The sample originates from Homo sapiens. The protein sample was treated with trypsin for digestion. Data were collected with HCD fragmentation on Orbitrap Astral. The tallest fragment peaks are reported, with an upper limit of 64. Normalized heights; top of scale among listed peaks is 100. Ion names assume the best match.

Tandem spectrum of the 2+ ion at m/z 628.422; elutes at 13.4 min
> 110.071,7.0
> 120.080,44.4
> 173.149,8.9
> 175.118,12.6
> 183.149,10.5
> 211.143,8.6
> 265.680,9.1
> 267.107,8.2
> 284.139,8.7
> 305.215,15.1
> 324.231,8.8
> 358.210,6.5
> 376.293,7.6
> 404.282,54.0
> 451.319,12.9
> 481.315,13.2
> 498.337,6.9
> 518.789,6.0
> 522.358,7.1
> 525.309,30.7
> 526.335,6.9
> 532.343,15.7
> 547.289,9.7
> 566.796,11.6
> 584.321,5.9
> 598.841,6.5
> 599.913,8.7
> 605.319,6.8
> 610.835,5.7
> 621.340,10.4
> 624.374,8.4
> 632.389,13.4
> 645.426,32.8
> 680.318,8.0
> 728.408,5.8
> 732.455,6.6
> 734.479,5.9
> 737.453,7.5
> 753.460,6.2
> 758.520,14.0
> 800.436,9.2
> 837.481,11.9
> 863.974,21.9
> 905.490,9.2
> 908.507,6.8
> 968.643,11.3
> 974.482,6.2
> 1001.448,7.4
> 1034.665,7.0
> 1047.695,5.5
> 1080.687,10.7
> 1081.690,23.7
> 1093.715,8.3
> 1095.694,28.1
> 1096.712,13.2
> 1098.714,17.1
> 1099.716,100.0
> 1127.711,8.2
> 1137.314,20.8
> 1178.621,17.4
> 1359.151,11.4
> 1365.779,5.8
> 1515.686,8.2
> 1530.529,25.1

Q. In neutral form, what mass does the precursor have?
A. With 1.00728 as the proton mass, (m/z − 1.00728) × 2 = 1254.829 Da.

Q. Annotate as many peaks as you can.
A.
175.118 y1+ +R
498.337 y4+ +PLL
404.282 b1+ +[+304.2071]-V
532.343 b3+ +AG
645.426 b4+ +L
758.520 b5+ +L
968.643 b7+ +PL
481.315 y4-NH3+
376.293 a1+
305.215 whole tag

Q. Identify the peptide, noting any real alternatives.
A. [+304.2071]-VAGLLPLLR
Reliability: confident

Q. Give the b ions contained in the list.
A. b1, b3, b4, b5 and b7.

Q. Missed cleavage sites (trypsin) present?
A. None.

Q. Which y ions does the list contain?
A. y1 and y4.